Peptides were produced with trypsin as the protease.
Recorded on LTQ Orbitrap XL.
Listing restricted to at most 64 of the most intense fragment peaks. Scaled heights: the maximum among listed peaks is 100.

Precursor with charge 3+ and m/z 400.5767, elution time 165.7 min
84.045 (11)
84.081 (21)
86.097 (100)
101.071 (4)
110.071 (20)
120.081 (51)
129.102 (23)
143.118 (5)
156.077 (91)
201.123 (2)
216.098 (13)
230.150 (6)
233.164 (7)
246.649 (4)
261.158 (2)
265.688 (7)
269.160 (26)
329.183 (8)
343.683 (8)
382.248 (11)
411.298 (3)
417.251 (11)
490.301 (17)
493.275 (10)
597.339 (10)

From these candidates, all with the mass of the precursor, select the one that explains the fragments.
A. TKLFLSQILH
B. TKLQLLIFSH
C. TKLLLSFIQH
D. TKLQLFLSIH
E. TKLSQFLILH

A fits best. Per candidate, the matched b and y ions number 6 for A, 2 for B, 2 for C, 3 for D and 4 for E.

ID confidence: high, 99%
Peak identities:
  84.045 imm Q-NH3
  84.081 imm K-NH3
  86.097 imm L/I
  101.071 imm Q
  110.071 imm H
  120.081 imm F
  156.077 y1
  201.123 int. LS
  216.098 int. SQ
  230.150 b2
  233.164 int. LF-CO
  261.158 int. LF
  269.160 y2
  329.183 int. LSQ
  382.248 y3
  490.301 b4
  493.275 y4-NH3
  597.339 y5